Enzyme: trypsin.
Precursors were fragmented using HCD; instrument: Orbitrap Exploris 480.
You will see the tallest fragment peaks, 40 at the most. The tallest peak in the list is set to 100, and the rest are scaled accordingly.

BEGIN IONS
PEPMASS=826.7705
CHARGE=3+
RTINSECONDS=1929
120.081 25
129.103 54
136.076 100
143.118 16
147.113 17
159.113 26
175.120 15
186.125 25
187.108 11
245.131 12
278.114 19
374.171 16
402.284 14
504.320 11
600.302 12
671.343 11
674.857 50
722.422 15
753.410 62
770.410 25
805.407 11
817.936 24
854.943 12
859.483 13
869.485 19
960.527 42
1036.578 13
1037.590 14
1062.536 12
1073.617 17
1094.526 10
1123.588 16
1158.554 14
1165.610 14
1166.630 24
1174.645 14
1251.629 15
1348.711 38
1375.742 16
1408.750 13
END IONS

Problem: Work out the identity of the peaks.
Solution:
175.120 y_1
722.422 y_6
859.483 y_7
960.527 y_8
1123.588 y_9
1251.629 y_11
1348.711 y_12
674.857 y_12^2
805.407 y_14^2
854.943 y_15^2
600.302 b_6
671.343 b_7
770.410 b_8
869.485 b_9
143.118 a_2
186.125 GK internal
120.081 Imm-F
136.076 Imm-Y

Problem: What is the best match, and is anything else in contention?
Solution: AVGKEDAVVFNPGAYTHYSIALR
Conf.: very high
Could also be: none

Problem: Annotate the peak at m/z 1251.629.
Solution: You are looking at y_11 at m/z 1251.629, which corresponds to the last 11 residues (GAYTHYSIALR), charge 1+.

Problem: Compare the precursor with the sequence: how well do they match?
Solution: Calculated m/z: 826.7640; error: +7.8 ppm.